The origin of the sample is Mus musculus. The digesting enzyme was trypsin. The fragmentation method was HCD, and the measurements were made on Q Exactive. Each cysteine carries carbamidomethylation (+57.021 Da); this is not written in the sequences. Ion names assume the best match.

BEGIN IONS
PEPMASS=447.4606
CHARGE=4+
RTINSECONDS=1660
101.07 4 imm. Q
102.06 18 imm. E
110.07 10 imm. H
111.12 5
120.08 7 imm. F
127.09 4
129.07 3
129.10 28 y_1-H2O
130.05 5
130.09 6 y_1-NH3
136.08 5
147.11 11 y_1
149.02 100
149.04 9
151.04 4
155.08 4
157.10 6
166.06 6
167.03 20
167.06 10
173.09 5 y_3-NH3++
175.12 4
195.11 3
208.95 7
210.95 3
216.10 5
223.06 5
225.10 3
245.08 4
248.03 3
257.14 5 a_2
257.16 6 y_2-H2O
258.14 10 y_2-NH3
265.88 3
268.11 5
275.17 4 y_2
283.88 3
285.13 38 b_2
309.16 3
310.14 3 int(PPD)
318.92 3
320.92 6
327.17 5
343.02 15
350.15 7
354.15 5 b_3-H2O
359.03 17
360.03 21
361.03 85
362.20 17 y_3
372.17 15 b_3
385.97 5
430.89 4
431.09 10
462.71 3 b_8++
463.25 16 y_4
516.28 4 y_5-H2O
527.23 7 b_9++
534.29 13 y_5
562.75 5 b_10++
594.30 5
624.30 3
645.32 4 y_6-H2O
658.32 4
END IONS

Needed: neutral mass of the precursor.
Using (m/z − 1.00728) × 4, the mass is 1785.813 Da.

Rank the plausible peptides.
1. FHSPPDKDEAEATSQK | 99%